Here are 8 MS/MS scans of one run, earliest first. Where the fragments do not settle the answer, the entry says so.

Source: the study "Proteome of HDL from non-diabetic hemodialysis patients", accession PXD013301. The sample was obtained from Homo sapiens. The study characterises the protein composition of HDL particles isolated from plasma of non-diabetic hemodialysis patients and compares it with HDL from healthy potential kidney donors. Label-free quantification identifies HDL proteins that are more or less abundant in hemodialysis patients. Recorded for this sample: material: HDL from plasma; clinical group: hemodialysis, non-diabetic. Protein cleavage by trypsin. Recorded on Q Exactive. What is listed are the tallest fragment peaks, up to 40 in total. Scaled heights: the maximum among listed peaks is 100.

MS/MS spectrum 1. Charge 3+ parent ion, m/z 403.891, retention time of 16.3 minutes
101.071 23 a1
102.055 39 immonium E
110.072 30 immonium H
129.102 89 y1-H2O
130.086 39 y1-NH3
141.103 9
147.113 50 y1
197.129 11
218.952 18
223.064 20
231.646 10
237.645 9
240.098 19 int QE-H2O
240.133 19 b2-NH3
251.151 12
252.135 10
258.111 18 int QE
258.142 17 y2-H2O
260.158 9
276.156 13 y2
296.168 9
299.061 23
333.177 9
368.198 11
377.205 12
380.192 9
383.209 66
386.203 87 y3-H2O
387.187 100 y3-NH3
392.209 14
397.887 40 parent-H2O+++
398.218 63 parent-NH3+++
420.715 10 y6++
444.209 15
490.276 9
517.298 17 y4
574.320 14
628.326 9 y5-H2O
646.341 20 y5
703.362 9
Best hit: QKLH[+57.0215]ELQEK (low); else QKLHE[+57.0215]LQEK (very low); else [+57.0215]-QKLHELQEK (very low)
Observed mass: 1208.651 Da

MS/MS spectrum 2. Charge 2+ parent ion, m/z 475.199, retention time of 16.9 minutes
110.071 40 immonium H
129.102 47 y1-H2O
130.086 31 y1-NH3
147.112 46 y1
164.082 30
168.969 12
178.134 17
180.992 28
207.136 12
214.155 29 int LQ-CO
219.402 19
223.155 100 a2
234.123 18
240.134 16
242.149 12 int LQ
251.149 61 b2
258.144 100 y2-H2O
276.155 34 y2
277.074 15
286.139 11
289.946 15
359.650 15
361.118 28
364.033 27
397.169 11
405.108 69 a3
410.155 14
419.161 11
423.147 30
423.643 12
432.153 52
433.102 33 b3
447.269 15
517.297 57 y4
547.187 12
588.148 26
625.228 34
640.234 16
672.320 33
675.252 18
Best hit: LHELQEK with an iron(III) ion in place of three protons (+52.911 Da); the site is not settled (high)
Observed mass: 948.383 Da

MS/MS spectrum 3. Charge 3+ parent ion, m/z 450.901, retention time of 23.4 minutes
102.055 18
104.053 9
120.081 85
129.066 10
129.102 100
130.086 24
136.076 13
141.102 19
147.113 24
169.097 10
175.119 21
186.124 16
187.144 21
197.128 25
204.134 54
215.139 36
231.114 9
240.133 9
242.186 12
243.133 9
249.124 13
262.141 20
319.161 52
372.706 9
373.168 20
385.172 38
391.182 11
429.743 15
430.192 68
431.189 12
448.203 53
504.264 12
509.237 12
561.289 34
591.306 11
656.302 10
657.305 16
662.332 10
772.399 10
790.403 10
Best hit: no reliable match
Observed mass: 1349.681 Da

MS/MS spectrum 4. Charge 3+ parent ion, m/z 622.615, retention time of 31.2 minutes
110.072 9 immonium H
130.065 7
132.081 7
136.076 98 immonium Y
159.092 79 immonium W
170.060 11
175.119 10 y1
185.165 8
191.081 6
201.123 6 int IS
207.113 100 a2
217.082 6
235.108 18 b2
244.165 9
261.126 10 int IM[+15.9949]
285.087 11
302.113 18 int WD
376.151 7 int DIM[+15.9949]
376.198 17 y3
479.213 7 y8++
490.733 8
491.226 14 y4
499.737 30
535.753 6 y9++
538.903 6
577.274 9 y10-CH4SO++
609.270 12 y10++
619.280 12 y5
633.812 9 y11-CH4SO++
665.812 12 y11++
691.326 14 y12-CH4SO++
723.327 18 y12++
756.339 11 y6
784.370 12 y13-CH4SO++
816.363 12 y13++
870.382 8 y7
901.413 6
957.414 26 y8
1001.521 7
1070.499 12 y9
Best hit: AYWDIM[+15.9949]ISNHQN[+0.9840]SNR (high); else AYWDIM[+15.9949]ISNHQNSN[+0.9840]R (very low)
PTMs: oxidation on M6 and deamidation on N12
Observed mass: 1864.823 Da
Order not shown by the fragments: A1-Y2, S13-N14

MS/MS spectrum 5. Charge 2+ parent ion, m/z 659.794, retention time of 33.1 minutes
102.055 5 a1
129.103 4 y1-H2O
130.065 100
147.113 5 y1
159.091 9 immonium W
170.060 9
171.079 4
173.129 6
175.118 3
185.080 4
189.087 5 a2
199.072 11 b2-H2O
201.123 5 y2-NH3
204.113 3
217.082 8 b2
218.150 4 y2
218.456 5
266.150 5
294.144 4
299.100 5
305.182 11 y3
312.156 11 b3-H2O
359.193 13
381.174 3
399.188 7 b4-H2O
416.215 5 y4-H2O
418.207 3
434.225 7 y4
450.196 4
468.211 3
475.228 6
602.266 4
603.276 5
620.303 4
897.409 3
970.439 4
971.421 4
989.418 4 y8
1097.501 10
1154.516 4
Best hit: ESLSSYW[+31.9898]ESAK (very low)
Observed mass: 1317.573 Da

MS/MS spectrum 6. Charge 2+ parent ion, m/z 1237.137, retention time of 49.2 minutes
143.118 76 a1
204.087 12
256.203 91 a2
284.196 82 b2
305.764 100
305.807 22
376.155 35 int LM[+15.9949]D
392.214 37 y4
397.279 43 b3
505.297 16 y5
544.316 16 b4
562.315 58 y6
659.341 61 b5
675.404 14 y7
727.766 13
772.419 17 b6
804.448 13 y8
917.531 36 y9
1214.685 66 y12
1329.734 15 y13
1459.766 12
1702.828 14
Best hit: [+57.0215]-ILLM[+15.9949]DLNEEDPTVLELGITGSK (moderate)
Observed mass: 2472.259 Da

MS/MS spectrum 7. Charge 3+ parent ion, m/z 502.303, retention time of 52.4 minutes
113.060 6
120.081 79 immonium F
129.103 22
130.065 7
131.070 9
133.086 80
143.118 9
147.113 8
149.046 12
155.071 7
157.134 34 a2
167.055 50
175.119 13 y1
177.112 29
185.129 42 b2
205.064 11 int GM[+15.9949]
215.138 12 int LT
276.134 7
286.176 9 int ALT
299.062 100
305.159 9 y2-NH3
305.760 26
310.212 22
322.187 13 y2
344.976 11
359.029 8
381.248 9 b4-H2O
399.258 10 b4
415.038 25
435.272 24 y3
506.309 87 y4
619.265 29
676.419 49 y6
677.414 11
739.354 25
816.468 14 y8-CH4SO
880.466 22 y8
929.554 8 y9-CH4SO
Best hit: IALTLLGM[+15.9949]GLALFR (very high)
PTMs: oxidation on M8
Observed mass: 1503.887 Da
Peptide ends: one end was not made by the enzyme
Order not shown by the fragments: I1-A2, L3-T4, G7-M8, G9-L10

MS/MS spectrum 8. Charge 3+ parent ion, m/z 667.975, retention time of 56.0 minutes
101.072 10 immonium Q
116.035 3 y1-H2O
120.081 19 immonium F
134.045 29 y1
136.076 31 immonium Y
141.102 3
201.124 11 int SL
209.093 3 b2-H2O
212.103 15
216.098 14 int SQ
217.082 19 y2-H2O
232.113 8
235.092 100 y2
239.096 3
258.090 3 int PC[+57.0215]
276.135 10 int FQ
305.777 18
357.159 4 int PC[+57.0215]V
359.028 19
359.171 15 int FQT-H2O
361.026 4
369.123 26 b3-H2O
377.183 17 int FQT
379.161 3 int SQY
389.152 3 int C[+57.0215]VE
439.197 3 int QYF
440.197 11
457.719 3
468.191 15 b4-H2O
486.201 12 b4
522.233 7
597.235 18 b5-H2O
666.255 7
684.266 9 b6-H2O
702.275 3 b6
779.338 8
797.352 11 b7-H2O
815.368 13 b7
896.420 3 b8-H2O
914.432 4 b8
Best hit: EPC[+57.0215]VESLVSQYFQTVTD (high)
PTMs: carbamidomethylation on C3
Observed mass: 2000.903 Da
Peptide ends: one end was not made by the enzyme
Order not shown by the fragments: E1-V4, E5-S6, S9-V15